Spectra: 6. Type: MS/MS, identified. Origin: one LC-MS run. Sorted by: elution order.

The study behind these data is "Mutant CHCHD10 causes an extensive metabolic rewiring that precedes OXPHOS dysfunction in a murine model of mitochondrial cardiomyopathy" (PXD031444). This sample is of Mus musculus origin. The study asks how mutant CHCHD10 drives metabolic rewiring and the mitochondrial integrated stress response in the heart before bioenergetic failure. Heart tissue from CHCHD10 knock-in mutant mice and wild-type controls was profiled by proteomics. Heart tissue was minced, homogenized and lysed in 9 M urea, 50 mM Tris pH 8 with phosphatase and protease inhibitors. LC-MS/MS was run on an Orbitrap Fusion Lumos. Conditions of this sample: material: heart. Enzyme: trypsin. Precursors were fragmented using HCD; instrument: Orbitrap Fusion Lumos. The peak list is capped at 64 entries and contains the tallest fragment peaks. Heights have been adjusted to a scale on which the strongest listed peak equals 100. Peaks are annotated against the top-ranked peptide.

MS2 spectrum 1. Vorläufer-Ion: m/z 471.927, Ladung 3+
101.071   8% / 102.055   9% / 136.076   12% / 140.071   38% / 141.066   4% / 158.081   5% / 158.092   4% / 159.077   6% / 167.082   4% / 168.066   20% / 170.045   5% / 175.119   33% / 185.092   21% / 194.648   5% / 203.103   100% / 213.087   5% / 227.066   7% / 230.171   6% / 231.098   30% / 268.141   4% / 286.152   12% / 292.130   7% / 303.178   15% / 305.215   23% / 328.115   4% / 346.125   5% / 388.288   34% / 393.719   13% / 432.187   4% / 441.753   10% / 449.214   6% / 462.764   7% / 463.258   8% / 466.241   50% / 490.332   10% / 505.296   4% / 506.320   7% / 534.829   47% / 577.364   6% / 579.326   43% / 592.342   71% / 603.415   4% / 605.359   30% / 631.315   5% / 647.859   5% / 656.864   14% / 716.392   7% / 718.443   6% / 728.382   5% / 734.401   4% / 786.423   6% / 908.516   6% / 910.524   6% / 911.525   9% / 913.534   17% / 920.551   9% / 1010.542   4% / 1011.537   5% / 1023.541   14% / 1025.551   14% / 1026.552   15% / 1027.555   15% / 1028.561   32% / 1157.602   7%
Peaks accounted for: 175.12 [y(1)], 303.18 [y(2)], 466.24 [y(3)], 579.33 [y(4)], 506.32 [y(5)^2+], 534.83 [y(6)^2+], 592.34 [y(7)^2+], 656.86 [y(8)^2+], 231.10 [b(2)], 346.13 [b(3)], 158.09 [y(1)-NH3], 286.15 [y(2)-NH3], 449.21 [y(3)-NH3], 647.86 [y(8)-H2O^2+], 213.09 [b(2)-H2O], 328.12 [b(3)-H2O], 203.10 [a(2)], 292.13 [int YQ], 490.33 [int GK[TMTpro]], 603.42 [int GK[TMTpro]I], 605.36 [int DGK[TMTpro]], 718.44 [int DGK[TMTpro]I], 734.40 [int EDGK[TMTpro]], 101.07 [imm(Q)], 102.06 [imm(E)], 136.08 [imm(Y)], 305.22 [tag ion]
Call: TEDGK[TMTpro]IYQR, 0.99

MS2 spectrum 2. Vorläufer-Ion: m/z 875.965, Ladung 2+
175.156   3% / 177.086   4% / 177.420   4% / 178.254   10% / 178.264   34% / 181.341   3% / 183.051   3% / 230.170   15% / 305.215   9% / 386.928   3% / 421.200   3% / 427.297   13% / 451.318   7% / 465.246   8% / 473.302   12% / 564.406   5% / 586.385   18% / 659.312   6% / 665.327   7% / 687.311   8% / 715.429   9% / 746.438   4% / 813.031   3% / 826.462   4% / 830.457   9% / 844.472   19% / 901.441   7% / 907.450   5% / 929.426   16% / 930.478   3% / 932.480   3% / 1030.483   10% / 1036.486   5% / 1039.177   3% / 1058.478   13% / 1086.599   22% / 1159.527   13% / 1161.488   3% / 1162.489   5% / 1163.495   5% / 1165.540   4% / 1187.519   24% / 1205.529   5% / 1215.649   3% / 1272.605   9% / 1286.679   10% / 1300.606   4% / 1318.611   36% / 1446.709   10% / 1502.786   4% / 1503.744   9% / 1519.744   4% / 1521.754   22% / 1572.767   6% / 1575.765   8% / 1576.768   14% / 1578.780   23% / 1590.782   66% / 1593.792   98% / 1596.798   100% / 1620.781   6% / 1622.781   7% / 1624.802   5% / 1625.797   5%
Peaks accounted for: 451.32 [y(1)], 564.41 [y(2)], 715.43 [y(3)], 844.47 [y(4)], 1086.60 [y(6)], 1215.65 [y(7)], 1286.68 [y(8)], 465.25 [b(1)], 665.33 [b(3)], 907.45 [b(5)], 1036.49 [b(6)], 1187.52 [b(7)], 1300.61 [b(8)], 826.46 [y(4)-H2O], 1159.53 [a(7)], 1272.61 [a(8)], 305.22 [tag ion]
Call: [TMTpro]-C[Carbamidomethyl]AELEEELK[TMTpro] with a sodium ion in place of a proton (+21.982 Da); the site is not settled, 0.90

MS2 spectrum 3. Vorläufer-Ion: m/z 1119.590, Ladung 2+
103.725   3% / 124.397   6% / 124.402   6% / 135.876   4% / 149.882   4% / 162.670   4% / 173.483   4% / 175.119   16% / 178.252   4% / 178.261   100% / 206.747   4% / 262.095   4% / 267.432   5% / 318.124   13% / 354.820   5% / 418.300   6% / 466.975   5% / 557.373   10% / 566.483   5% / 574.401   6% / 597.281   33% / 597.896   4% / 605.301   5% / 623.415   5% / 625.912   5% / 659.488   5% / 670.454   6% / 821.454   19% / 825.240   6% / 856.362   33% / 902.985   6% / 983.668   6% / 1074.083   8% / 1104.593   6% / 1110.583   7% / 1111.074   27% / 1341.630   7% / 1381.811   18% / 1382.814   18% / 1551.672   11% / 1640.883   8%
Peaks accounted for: 175.12 [y(1)], 597.28 [y(4)], 856.36 [y(7)], 418.30 [b(1)], 574.40 [b(2)], 1381.81 [b(10)], 1640.88 [b(13)], 318.12 [y(2)-NH3], 557.37 [b(2)-NH3], 670.45 [b(3)-NH3], 659.49 [a(3)], 1110.58 [precursor-NH3^2+], 1382.81 [b(10) isotope]
Call: [TMTpro]-LRLPQVSPADSGDYVC[Carbamidomethyl]R isolated at M+1, 0.90

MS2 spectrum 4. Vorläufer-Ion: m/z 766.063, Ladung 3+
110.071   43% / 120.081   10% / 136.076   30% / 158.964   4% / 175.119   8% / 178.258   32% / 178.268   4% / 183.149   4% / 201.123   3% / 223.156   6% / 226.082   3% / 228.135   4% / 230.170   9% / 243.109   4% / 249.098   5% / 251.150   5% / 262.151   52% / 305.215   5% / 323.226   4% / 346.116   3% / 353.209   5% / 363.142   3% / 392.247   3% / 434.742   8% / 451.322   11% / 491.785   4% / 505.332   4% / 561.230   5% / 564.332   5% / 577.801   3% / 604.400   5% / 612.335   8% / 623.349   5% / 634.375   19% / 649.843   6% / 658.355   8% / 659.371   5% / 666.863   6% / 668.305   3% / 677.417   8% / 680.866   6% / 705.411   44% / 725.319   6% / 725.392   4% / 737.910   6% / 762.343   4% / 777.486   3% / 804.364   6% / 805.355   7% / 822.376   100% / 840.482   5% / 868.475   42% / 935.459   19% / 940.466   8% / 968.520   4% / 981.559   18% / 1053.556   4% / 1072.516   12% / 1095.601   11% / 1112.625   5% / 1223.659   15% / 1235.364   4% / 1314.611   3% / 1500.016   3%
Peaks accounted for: 175.12 [y(1)], 262.15 [y(2)], 668.31 [y(6)], 725.32 [y(7)], 822.38 [y(8)], 935.46 [y(9)], 1072.52 [y(10)], 1314.61 [y(12)], 392.25 [b(1)], 505.33 [b(2)], 634.38 [b(3)], 705.41 [b(4)], 868.48 [b(5)], 981.56 [b(6)], 1095.60 [b(7)], 1223.66 [b(8)], 680.87 [b(9)^2+], 804.36 [y(8)-H2O], 805.36 [y(8)-NH3], 677.42 [a(4)], 840.48 [a(5)], 223.16 [int HL-CO], 228.14 [int LN], 243.11 [int NQ], 251.15 [int HL], 561.23 [int PGFGSD], 110.07 [imm(H)], 120.08 [imm(F)], 136.08 [imm(Y)], 305.22 [tag ion]
Call: [TMTpro]-SLEAYLNQHLPGFGSDSR isolated at M+1, 0.99

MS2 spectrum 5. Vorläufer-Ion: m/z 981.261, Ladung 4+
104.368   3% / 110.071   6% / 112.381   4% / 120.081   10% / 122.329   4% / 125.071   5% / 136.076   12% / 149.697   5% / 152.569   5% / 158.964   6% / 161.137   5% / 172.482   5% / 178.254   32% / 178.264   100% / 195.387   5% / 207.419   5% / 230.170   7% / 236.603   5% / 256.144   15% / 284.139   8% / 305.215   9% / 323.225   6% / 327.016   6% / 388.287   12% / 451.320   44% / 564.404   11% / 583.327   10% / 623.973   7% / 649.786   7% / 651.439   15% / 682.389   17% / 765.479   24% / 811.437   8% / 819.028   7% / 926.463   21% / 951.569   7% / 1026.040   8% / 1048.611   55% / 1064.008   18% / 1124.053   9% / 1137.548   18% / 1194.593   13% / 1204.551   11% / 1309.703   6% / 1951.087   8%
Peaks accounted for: 451.32 [y(1)], 564.40 [y(2)], 651.44 [y(3)], 765.48 [y(4)], 1048.61 [y(6)], 583.33 [b(2)], 682.39 [b(3)], 811.44 [b(4)], 926.46 [b(5)], 1204.55 [b(7)], 1064.01 [b(13)^2+], 1137.55 [b(14)^2+], 256.14 [int PW-CO], 284.14 [int PW], 120.08 [imm(F)], 136.08 [imm(Y)], 305.22 [tag ion]
Call: [TMTpro]-FMVEDYDSSSK[TMTpro]NDFIGQSTIPWNSLK[TMTpro] isolated at M+1, 0.85; else [TMTpro]-FMVEDYDSSSK[TMTpro]NDFIGQ[Deamidated]STIPWNSLK[TMTpro], 0.10
Deamidation and a 13C precursor both add about 1 Da.

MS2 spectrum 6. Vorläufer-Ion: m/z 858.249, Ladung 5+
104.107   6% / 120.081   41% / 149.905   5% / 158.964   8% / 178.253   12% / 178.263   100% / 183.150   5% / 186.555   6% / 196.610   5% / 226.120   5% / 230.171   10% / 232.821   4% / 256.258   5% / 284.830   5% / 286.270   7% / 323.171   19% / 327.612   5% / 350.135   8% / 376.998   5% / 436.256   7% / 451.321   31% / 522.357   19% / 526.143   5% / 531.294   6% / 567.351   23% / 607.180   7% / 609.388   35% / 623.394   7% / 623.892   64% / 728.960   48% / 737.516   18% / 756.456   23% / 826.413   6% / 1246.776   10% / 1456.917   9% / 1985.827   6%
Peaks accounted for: 451.32 [y(1)], 522.36 [y(2)], 609.39 [y(3)], 756.46 [y(4)], 737.52 [b(1)], 567.35 [b(5)^2+], 1246.78 [b(6)], 623.89 [b(6)^2+], 1456.92 [b(8)], 728.96 [b(8)^2+], 226.12 [int PQ], 323.17 [int PPQ], 350.14 [int FDS], 436.26 [int LPPQ], 120.08 [imm(F)]
Call: [TMTpro]-K[TMTpro]PQNGIPLPPQIFNEEQYC[Carbamidomethyl]GDFDSFFSAK[TMTpro] isolated at M+1, 0.85